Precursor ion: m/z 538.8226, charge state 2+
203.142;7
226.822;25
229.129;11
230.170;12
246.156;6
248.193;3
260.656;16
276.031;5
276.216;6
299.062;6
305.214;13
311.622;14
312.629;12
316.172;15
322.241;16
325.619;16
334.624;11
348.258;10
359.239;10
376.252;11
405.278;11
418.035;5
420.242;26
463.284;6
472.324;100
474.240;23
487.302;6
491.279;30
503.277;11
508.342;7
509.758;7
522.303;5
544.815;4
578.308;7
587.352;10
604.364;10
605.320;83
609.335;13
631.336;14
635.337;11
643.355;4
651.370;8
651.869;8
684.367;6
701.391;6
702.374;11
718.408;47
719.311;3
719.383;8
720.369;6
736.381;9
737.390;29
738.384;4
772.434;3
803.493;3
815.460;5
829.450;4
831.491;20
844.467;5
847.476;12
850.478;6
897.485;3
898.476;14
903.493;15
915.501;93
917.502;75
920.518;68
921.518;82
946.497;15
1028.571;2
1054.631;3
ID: (tmtpro)-ANDLLAR
Assignment confidence: 0.45
Alternatives: (tmtpro)-ANDIIAR (confidence 0.45)
Leucine and isoleucine cannot be told apart here.
Precursor neutral mass: 1075.631 Da
Interpreted peaks (best match): 229.129 = y2-NH3+; 246.156 = y2+; 305.214 = cleaved tag; 348.258 = a1+; 359.239 = y3+; 376.252 = b1+; 472.324 = y4+; 587.352 = y5+; 605.320 = b3+; 684.367 = y6-NH3+; 701.391 = y6+; 718.408 = b4+; 803.493 = a5+; 831.491 = b5+

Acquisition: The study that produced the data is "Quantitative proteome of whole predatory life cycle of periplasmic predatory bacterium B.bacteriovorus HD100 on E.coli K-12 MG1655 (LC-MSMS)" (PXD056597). Sample from Bdellovibrio bacteriovorus HD100. Experimental condition: strain: HD100 and K-12 MG1655; material: cell pellet; genotype: wild type; medium: Ca/HEPES buffer. Digestion enzyme: trypsin. Which instrument? Orbitrap Fusion Lumos.